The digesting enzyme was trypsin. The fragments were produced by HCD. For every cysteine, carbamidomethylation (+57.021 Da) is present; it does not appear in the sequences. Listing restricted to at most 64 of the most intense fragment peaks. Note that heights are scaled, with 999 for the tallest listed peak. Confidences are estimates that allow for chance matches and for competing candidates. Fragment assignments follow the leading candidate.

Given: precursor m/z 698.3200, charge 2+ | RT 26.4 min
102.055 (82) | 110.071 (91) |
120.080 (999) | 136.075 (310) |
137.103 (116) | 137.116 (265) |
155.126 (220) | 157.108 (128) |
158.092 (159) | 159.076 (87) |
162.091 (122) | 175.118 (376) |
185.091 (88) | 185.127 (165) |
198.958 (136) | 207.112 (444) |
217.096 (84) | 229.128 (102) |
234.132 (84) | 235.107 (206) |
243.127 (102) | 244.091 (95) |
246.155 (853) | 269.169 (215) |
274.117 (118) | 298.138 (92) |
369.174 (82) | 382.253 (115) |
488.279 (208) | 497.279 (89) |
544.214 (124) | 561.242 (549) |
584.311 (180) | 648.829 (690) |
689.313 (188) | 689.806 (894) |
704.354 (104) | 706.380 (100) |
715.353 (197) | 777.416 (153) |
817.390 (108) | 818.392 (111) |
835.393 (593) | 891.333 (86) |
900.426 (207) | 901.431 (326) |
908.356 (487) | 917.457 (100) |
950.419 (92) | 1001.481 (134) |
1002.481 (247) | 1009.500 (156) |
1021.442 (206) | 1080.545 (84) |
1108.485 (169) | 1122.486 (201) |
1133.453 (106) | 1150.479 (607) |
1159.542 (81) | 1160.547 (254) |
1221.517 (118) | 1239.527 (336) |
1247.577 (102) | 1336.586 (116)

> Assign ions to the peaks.
175.118 is y1, 246.155 is y2, 488.279 is y4, 704.354 is y6, 835.393 is y7, 950.419 is y8, 1108.485 is y10, 1239.527 is y11, 561.242 is b5, 908.356 is b8, 1021.442 is b9, 1150.479 is b10, 1221.517 is b11, 157.108 is y1-H2O, 158.092 is y1-NH3, 229.128 is y2-NH3, 817.390 is y7-H2O, 544.214 is b5-NH3, 891.333 is b8-NH3, 1133.453 is b10-NH3, 1122.486 is a10, 689.313 is precursor-H2O²⁺, 689.806 is precursor-NH3²⁺, 159.076 is SA internal, 102.055 is imm. E, 818.392 is y7-H2O iso1

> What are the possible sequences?
RMSADMSEIEAR
Chance of being right: 0.99

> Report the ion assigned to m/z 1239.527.
The ion y11 gives the peak at m/z 1239.527; it corresponds to the last 11 residues (MSADMSEIEAR), charge 1+.

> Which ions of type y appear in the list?
y1, y2, y4, y6, y7, y8, y10 and y11.